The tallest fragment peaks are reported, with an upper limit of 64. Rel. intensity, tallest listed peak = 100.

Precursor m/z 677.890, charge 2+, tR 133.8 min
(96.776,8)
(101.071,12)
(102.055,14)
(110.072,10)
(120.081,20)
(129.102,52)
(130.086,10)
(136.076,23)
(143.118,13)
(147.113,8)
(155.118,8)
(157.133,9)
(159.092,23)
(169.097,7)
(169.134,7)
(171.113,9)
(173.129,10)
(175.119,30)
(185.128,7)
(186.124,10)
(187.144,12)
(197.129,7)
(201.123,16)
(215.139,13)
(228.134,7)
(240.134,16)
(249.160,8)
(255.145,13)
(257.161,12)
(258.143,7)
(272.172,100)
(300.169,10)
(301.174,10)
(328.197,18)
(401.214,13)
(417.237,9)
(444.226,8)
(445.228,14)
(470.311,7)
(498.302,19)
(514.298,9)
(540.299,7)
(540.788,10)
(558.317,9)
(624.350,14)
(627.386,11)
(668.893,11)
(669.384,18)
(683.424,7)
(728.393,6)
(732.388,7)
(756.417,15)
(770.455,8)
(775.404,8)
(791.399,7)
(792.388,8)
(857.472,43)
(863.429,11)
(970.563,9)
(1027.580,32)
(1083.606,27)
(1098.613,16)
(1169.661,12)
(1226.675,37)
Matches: {"KGAAGITELLEPR": "firm"}
Molecular formula: C59H103N17O19
Explained intensity: 54%
Backbone bonds with an ion: 11 of 12
Fragment ions:
Imm-E: 102.055
int. GI-CO: 143.118
b2-NH3: 169.097
int. GI: 171.113
y1: 175.119
b2: 186.124
int. IT-CO: 187.144
int. IT-H2O: 197.129
int. IT: 215.139
b3-NH3: 240.134
y2-NH3: 255.145
b3: 257.161
y2: 272.172
b4: 328.197
y3: 401.214
a6: 470.311
b6: 498.302
y4: 514.298
y5: 627.386
b8: 728.393
y7: 857.472
y8: 970.563
y9: 1027.580
b11: 1083.606
y10: 1098.613
y11: 1169.661
y12: 1226.675

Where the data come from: Sample conditions: organism: Synechococcus; treatment: cyanophage infection. Peptides were generated by digestion with trypsin. How were the spectra acquired? On Q Exactive, using HCD.